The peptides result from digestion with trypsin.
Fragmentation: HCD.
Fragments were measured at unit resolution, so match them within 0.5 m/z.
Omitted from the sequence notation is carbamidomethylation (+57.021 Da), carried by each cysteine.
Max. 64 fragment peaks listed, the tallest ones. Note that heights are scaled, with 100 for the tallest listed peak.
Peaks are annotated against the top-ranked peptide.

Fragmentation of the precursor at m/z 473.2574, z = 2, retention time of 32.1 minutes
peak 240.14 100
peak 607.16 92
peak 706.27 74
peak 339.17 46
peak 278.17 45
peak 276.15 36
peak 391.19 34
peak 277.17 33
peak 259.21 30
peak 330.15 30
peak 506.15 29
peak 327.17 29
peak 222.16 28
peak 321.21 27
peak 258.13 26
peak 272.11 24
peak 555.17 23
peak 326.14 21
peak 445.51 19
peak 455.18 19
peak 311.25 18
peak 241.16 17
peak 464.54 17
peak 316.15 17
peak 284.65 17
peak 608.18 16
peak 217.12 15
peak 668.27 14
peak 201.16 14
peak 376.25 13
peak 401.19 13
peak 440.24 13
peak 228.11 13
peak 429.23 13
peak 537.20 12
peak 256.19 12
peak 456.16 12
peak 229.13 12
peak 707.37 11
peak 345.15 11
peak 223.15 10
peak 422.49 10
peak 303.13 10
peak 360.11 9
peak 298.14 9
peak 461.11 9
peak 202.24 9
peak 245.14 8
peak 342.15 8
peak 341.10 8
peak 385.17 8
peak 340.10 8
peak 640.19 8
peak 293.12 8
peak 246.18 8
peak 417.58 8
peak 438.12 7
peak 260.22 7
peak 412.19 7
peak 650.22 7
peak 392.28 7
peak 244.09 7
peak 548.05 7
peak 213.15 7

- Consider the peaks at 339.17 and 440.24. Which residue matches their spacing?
  The gap is 101.07, which matches threonine (T), residue mass 101.05.

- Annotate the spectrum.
  b2 240.14 | y2 278.17 | b3-18 321.21 | b3 339.17 | y3 391.19 | y3 isotope 392.28 | a4 412.19 | y7^2+ 417.58 | b4 440.24 | y4 506.15 | b5-18 537.20 | b5 555.17 | y5 607.16 | y5 isotope 608.18 | b6-18 650.22 | b6 668.27 | y6 706.27 | y6 isotope 707.37

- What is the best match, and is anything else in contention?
  (-17.03)-QKVTDLMK
Estimated confidence: 99%

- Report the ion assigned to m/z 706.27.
  The peak at m/z 706.27 is assigned to y6, which represents the last 6 residues (VTDLMK), charge 1+.

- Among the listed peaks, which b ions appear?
  b2, b3, b4, b5 and b6.

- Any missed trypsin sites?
  Missed cleavages: 1; C-terminal to K2.

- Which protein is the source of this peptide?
  Pyruvate dehydrogenase E1 component subunit alpha (pdhA, P21881), residues 341 to 348.